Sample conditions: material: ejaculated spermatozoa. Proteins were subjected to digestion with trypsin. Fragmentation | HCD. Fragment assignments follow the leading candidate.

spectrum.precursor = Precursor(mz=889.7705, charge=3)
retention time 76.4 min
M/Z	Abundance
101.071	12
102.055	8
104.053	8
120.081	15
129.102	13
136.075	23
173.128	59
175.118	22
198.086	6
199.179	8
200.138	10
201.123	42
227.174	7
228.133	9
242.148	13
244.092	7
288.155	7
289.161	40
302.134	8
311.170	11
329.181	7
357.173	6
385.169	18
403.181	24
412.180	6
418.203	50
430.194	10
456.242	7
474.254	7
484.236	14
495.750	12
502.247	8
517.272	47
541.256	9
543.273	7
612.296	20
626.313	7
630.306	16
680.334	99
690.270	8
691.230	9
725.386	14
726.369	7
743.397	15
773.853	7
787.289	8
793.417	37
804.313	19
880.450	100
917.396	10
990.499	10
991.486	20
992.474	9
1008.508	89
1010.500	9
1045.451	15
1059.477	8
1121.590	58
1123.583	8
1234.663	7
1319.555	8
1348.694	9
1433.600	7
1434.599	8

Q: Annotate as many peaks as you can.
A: 175.118 y1 +R | 289.161 y2 +N | 418.203 y3 +E | 517.272 y4 +V | 680.334 y5 +Y | 793.417 y6 +L | 880.450 y7 +S | 1008.508 y8 +Q | 1121.590 y9 +L | 1234.663 y10 +L | 201.123 b2 +TV | 288.155 b3 +S | 403.181 b4 +D | 502.247 b5 +V | 630.306 b7 +GA | 743.397 b8 +L | 990.499 y8-H2O | 991.486 y8-NH3 | 495.750 y8-H2O^2 | 385.169 b4-H2O | 484.236 b5-H2O | 541.256 b6-H2O | 612.296 b7-H2O | 725.386 b8-H2O | 173.128 a2 | 474.254 a5 | 199.179 internal LL-CO | 200.138 internal NL-CO | 227.174 internal LL | 228.133 internal NL | 242.148 internal LQ | 244.092 internal EN | 302.134 internal VSD | 311.170 internal LQS-H2O | 329.181 internal LQS | 357.173 internal ENL | 101.071 immonium Q | 102.055 immonium E | 104.053 immonium M | 136.075 immonium Y

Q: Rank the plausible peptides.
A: TVSDVGALGGSDMENLLQSLYVENR
How sure: 0.99